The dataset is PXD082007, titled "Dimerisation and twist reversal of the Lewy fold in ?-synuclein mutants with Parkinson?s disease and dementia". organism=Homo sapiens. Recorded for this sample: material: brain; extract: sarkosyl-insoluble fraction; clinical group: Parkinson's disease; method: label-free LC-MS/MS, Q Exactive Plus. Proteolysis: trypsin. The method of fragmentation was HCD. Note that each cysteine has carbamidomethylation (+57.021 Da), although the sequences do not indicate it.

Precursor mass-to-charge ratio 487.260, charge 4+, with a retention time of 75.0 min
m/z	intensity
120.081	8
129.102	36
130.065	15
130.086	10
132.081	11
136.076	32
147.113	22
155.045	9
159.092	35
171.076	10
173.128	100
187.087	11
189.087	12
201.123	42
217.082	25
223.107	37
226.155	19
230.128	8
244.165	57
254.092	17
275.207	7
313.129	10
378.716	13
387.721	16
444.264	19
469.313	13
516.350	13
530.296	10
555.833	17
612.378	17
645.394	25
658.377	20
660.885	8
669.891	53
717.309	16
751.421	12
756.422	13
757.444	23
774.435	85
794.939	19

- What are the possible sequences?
  - NGWSYDIEERKVPKPK (confidence 0.99)

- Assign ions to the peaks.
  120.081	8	?
129.102	36	y1-H2O
130.065	15	?
130.086	10	y1-NH3
132.081	11	?
136.076	32	imm(Y)
147.113	22	y1
155.045	9	b2-NH3
159.092	35	imm(W)
171.076	10	?
173.128	100	?
187.087	11	?
189.087	12	?
201.123	42	?
217.082	25	?
223.107	37	?
226.155	19	y2-H2O
230.128	8	?
244.165	57	y2
254.092	17	?
275.207	7	?
313.129	10	?
378.716	13	?
387.721	16	?
444.264	19	?
469.313	13	y4
516.350	13	?
530.296	10	y13^3
555.833	17	y9^2
612.378	17	y10^2
645.394	25	?
658.377	20	?
660.885	8	y11-H2O^2
669.891	53	y11^2
717.309	16	?
751.421	12	y12^2
756.422	13	?
757.444	23	?
774.435	85	?
794.939	19	y13^2